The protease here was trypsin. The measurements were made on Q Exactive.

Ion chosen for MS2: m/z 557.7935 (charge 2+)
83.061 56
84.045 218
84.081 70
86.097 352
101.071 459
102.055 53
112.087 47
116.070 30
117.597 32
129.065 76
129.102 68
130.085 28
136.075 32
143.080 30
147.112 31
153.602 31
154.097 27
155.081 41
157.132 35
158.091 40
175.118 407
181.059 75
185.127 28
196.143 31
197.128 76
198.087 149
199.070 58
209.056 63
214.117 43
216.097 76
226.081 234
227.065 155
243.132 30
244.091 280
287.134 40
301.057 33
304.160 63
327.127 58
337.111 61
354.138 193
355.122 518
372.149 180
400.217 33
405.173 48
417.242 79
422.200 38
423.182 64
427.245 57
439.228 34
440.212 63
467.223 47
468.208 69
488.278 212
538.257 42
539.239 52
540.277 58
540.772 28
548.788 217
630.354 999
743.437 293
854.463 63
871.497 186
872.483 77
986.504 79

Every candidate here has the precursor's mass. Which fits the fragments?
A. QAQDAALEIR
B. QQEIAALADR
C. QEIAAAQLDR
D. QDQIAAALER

QDQIAAALER, option D.

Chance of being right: 0.99
Fragment annotation: 84.045 -> immonium E-H2O | 86.097 -> immonium L/I | 101.071 -> a1+ | 102.055 -> immonium E | 112.087 -> immonium R-NH3 | 143.080 -> int. AA | 157.132 -> int. IA-CO | 158.091 -> y1-NH3+ | 175.118 -> y1+ | 185.127 -> int. IA | 214.117 -> int. AAA | 216.097 -> a2+ | 226.081 -> b2-H2O+ | 227.065 -> b2-NH3+ | 243.132 -> int. LE | 244.091 -> b2+ | 287.134 -> y2-NH3+ | 304.160 -> y2+ | 354.138 -> b3-H2O+ | 355.122 -> b3-NH3+ | 372.149 -> b3+ | 400.217 -> y3-NH3+ | 417.242 -> y3+ | 427.245 -> y8-H2O++ | 467.223 -> b4-H2O+ | 468.208 -> b4-NH3+ | 488.278 -> y4+ | 538.257 -> b5-H2O+ | 539.239 -> b5-NH3+ | 548.788 -> precursor-H2O++ | 630.354 -> y6+ | 743.437 -> y7+ | 854.463 -> y8-NH3+ | 871.497 -> y8+